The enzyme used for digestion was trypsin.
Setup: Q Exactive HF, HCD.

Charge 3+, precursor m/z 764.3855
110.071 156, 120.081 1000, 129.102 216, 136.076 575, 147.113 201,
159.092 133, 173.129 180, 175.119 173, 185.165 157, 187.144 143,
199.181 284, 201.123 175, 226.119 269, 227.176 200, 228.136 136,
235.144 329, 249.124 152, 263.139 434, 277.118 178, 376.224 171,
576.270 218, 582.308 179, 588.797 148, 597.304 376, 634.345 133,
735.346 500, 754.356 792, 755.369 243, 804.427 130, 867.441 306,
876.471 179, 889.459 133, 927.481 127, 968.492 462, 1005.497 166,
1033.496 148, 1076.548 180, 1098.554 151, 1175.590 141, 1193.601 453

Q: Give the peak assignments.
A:
y_1	175.119
y_4	582.308
y_6	754.356
y_7	867.441
y_8	968.492
y_10	1193.601
y_10++	597.304
b_2	263.139
b_3	376.224
b_9	1098.554
y_10-H2O	1175.590
b_7-H2O	804.427
a_2	235.144
PQ internal	226.119
TF internal	249.124
FE internal	277.118
PTTFE internal	576.270
imm(F)	120.081
imm(Y)	136.076

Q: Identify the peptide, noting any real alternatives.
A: YVIFPTTFEPQTLGDYMIR - secure

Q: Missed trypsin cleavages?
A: No missed sites.

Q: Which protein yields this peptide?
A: Calpain 6 (LOC118301233, A0A8D3E2L8), residues 504 to 522 (other genes whose proteins hold it: 1).

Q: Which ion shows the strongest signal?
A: The annotation at m/z 120.081 is imm(F), which stands for the immonium ion of phenylalanine.

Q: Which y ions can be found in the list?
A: y1, y4, y6, y7, y8 and y10.